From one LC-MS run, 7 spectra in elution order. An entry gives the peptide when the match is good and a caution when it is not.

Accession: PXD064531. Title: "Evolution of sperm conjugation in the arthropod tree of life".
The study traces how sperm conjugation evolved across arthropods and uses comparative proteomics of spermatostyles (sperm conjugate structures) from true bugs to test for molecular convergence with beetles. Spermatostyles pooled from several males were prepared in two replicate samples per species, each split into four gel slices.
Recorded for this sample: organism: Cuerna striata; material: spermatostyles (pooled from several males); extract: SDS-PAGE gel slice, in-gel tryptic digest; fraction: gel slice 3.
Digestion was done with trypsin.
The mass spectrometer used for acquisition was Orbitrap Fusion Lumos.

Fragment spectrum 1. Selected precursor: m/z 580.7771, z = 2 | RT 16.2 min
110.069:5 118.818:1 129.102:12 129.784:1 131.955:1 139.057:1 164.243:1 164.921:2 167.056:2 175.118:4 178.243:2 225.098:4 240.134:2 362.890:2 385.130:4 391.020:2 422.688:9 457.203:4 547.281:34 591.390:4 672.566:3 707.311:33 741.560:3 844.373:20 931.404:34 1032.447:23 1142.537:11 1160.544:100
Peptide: KTSHC[Carbamidomethyl]PSTSR, firm, 99%
Modified residues: carbamidomethylation on C5
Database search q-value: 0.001
From protein: Uncharacterized protein (g.13461, A0A1B6FSX0)
Residues: 212-221
Peaks accounted for: precursor = 1160.544, y5 = 547.281, y8 = 931.404, y6 = 707.311, y9 = 1032.447, y7 = 844.373, y7++ = 422.688, imm(H) = 110.069, y8-H2O++ = 457.203, int. SH = 225.098, int. SHC[Carbamidomethyl] = 385.130, y1 = 175.118

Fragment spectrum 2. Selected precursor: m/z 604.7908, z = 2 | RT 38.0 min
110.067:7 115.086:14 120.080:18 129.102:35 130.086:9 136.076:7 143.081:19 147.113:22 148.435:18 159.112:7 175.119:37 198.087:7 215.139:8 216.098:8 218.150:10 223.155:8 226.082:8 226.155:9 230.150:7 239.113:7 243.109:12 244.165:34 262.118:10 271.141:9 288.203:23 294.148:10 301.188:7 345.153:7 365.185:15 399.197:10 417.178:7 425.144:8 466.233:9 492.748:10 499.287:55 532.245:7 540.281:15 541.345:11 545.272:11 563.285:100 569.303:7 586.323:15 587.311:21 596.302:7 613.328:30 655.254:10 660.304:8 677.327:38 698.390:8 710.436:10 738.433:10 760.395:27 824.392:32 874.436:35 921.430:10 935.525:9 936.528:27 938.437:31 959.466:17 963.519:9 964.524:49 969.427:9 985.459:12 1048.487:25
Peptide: AAQNFNPTM[Oxidation]AK, firm, 99%
Modified residues: oxidation on M9
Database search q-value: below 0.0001
From protein: Succinyl-CoA:3-ketoacid-coenzyme A transferase (g.39555, A0A1B6GFN6)
Residues: 217-227
Peaks accounted for: y5 = 563.285, y5-CH4SO = 499.287, y6 = 677.327, y1-H2O = 129.102, y8-CH4SO = 874.436, y7 = 824.392, y8 = 938.437, y6-CH4SO = 613.328, y7-CH4SO = 760.395, y9-H2O = 1048.487, y1 = 147.113, b2 = 143.081, imm(F) = 120.080, y3 = 365.185, a2 = 115.086, y5-H2O = 545.272, y2 = 218.150, b3 = 271.141, y1-NH3 = 130.086, y4 = 466.233, y6-NH3 = 660.304, y3-CH4SO = 301.188, b5 = 532.245, int. PTM[Oxidation]A = 417.178

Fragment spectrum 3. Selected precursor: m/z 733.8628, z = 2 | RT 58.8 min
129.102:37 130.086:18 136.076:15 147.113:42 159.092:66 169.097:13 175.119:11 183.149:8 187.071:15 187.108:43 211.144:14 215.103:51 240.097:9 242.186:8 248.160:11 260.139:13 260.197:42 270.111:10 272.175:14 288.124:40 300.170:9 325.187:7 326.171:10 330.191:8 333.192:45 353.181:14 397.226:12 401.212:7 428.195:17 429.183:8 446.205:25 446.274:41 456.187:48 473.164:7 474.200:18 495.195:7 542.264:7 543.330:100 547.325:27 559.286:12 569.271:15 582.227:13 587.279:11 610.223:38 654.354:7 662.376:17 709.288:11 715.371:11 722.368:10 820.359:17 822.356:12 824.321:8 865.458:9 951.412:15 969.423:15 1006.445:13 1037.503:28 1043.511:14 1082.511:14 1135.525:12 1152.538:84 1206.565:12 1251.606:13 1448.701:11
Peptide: [Gln->pyro-Glu]-QQLMNHSFIHTK, good, 90%
Modified residues: cyclisation to pyroglutamate on the N-terminus
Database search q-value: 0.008
From protein: Uncharacterized protein (g.37650, A0A1B6GP07)
Residues: 119-130
Peaks accounted for: y1 = 147.113, y1-H2O = 129.102, y1-NH3 = 130.086, b8 = 969.423, b8-H2O = 951.412, b9 = 1082.511, b3 = 353.181, b7 = 822.356, y6-NH3 = 715.371, y2 = 248.160, b2 = 240.097, a3 = 325.187

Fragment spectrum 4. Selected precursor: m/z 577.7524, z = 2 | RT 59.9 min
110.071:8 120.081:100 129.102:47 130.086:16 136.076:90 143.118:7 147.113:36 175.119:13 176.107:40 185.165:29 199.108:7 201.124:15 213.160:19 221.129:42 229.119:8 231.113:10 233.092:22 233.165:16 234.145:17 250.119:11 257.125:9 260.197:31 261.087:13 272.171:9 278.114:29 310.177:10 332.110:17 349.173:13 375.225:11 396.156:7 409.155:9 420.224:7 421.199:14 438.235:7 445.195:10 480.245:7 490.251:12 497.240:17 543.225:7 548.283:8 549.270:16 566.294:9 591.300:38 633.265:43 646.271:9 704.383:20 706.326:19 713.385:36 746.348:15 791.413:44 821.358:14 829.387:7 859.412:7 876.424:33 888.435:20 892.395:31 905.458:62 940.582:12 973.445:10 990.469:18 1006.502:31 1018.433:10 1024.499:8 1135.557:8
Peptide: FNM[Oxidation]IPDMDR, good, 90%
Modified residues: oxidation on M3
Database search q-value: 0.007
From protein: Tektin (g.25433, A0A1B6GWJ6)
Residues: 286-294
Peaks accounted for: imm(F) = 120.081, y5 = 633.265, y6 = 746.348, y1 = 175.119, b3 = 409.155, y7-CH4SO = 829.387
Likely interfering peptide: FTNSLTDDIK/2 at m/z 577.29, with y1 = 147.113, y2 = 260.197, y3 = 375.225, y4 = 490.251, y5 = 591.300, y6 = 704.383, y7 = 791.413, y8 = 905.458, y9 = 1006.502

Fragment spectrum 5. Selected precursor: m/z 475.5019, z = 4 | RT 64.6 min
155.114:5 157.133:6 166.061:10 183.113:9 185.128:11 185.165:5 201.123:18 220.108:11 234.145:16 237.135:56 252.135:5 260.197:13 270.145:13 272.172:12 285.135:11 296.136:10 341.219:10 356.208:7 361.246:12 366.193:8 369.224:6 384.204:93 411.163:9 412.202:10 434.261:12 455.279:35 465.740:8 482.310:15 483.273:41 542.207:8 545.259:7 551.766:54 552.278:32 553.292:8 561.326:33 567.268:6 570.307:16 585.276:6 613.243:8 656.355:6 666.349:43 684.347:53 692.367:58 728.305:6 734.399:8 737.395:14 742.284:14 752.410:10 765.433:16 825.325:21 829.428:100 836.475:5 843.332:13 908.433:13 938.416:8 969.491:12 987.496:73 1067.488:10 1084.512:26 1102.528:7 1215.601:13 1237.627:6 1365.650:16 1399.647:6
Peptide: KDSVDYLRPYEVTVSK, good, 90%
Modified residues: none
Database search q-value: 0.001
From protein: Proteasome subunit beta (g.23114, A0A1B6H327)
Residues: 219-234
Peaks accounted for: y2 = 234.145, y4 = 434.261, b5 = 545.259, b10 = 1237.627

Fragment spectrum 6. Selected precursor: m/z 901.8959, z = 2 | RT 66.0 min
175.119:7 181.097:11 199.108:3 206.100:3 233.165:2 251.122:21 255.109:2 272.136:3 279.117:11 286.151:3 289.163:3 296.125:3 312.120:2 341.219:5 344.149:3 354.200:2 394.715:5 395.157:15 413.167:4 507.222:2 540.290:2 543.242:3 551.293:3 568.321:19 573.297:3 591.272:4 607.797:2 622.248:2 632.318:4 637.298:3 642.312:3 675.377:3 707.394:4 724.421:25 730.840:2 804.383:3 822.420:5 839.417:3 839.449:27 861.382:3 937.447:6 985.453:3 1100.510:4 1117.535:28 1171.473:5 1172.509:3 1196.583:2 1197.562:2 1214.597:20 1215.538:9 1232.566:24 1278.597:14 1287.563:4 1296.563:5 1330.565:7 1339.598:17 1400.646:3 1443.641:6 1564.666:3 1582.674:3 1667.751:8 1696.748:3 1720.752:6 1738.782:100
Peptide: MFLDDYDDRPVM[Oxidation]NR, good, 90%
Modified residues: oxidation on M12
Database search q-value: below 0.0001
From protein: Uncharacterized protein (g.13429, A0A1B6G5U6)
Residues: 27-40
Peaks accounted for: y9-CH4SO = 1117.535, y7-CH4SO = 839.449, y6-CH4SO = 724.421, y10-CH4SO = 1232.566, a2 = 251.122, y5-CH4SO = 568.321, b2 = 279.117, y1 = 175.119, y10 = 1296.563, b9 = 1171.473, y5 = 632.318, y9++ = 591.272, b13-CH4SO = 1564.666, y2-NH3 = 272.136, y2 = 289.163, b5 = 622.248, b4 = 507.222

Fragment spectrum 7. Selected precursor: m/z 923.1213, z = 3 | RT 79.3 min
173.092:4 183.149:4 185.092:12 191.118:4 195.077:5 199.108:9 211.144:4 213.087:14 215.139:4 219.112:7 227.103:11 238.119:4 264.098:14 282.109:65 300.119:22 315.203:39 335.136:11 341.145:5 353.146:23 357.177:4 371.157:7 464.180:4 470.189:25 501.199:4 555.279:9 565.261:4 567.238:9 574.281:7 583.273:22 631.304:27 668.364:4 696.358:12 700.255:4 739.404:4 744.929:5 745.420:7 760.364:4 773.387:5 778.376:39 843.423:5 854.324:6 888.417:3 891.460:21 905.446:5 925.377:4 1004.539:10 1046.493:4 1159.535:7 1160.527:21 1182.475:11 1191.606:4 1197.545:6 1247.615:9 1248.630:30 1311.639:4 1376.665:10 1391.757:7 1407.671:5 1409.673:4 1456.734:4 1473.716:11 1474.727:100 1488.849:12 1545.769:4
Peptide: LHEC[Carbamidomethyl]C[Carbamidomethyl]PGAEAGPPPVETLEVGIGHLK, tentative, 60%
Peaks accounted for: y14 = 1488.849, b11 = 1182.475, b7 = 854.324, y14++ = 744.929, b5 = 700.255, b8 = 925.377
Likely interfering peptide: DPSAPEGGEIIFGGSDPAK/2 at m/z 922.44, with b2 = 213.087, b3 = 300.119, y3 = 315.203, b4 = 371.157, y7 = 631.304, y8 = 778.376, y9 = 891.460